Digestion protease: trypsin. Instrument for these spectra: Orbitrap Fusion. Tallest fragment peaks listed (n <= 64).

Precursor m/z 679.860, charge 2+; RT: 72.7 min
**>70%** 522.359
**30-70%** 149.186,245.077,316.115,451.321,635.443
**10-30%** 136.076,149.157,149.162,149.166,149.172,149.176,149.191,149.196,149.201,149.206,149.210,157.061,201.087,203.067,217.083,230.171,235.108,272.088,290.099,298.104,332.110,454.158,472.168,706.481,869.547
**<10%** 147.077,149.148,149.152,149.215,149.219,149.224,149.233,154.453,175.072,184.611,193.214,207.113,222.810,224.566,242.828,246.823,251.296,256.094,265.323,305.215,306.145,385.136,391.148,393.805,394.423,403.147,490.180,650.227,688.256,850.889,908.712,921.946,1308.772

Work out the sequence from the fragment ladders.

Since the precursor at m/z 679.860 has charge 2+, its neutral mass is 1357.705 Da.

Take water plus a proton (19.018) as the start and read the y series from the C-terminus:
y1 451.321: +432.303 = K(+304.21)
y2 522.359: +71.038 = A
y3 635.443: +113.084 = L/I
y4 706.481: +71.038 = A
y5 869.547: +163.066 = Y
Going from the last y ion to the whole peptide (MH+): 489.17 = an unread stretch

b ladder, starting at 1.007 for a proton, read from the N-terminus:
b2 175.072: +174.065 = a gap that may be A + C, or S + S (this step gives no order)
b3 290.099: +115.027 = D
b5 490.180: +200.081 = a gap that may be A + E, or C + P (this step gives no order)

Partial sequence: (174.065 Da)D(200.081 Da)YALAK(tmtpro). Leu and Ile weigh the same, so both are written L.

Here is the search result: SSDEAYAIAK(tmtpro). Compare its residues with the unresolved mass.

Gap 174.065 -> SS (174.064)
Gap 200.081 -> EA (200.080)
Whole peptide: calculated 1357.705 Da, measured 1357.705.

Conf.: 99%
Fragment ions: 522.359 = y2+, 451.321 = y1+, 316.115 = DEA internal, 635.443 = y3+, 706.481 = y4+, 272.088 = b3-H2O+, 290.099 = b3+, 136.076 = immonium Y, 472.168 = b5-H2O+, 332.110 = SDE internal, 869.547 = y5+, 298.104 = DEA-H2O internal, 157.061 = b2-H2O+, 490.180 = b5+, 175.072 = b2+, 306.145 = AYA internal, 305.215 = whole tag, 403.147 = SDEA internal, 147.077 = a2+